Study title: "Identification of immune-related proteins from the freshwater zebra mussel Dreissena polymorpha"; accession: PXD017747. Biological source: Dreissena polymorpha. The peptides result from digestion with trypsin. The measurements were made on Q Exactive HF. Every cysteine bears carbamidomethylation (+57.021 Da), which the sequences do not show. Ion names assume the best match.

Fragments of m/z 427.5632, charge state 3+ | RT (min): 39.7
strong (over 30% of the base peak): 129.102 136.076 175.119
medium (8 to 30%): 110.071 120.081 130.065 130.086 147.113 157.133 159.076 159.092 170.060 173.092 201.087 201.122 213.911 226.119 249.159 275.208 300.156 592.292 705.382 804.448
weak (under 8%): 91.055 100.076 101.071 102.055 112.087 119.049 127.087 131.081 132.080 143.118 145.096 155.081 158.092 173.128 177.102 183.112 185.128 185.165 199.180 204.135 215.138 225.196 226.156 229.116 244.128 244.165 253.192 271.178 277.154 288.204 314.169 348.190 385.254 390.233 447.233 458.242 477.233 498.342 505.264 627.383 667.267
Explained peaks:
y1 +K	147.11
y2 +K	275.21
y3 +D	390.23
y4 +D	505.26
y5 +S	592.29
y6 +L	705.38
y7 +V	804.45
b2 +YL	277.15
b3 +A	348.19
b4 +E	477.23
y1-H2O	129.10
y1-NH3	130.09
y4-H2O^2	244.13
y8-H2O^2	458.24
a2	249.16
int(AEV)	300.16
int(LAE)	314.17
immonium E	102.06
immonium Y	136.08
Putative IDs:
1. YLAEVLSDDKK - almost certain, 99%
Precursor mass error: +1.4 ppm
Share of listed intensity explained: 49%
Backbone bonds with an ion: 9 of 10
Source protein: 14-3-3 domain-containing protein (DPMN_086258, A0A9D3YH81)
Location: 133-143
Taxon: Dreissena polymorpha
Measured neutral mass: 1279.668 Da
Residues the ladder does not order: Y1-L2